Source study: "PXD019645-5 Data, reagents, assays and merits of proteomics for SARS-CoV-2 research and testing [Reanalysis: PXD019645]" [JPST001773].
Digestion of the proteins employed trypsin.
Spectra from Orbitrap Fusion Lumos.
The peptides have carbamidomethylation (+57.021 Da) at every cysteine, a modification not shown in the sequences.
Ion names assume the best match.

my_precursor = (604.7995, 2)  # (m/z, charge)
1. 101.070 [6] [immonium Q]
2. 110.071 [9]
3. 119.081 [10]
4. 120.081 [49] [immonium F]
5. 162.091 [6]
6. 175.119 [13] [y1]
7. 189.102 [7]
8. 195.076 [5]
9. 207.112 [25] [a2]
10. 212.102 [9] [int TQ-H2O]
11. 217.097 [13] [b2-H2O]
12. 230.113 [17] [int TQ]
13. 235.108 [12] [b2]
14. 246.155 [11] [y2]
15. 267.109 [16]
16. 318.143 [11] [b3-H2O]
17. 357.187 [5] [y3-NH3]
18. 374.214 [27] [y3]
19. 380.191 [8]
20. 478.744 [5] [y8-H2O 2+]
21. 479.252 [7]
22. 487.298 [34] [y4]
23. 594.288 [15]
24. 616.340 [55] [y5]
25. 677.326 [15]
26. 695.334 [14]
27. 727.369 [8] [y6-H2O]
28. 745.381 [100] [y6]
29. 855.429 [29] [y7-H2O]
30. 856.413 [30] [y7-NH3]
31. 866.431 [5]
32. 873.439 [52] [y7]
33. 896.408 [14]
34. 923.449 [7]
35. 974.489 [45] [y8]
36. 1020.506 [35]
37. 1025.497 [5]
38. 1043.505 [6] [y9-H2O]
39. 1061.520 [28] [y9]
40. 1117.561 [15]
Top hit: FSTQEEIQAR, probability 50% or FSTQEELQAR, probability 50%
Leucine and isoleucine cannot be told apart here.
Measured neutral mass: 1207.584 Da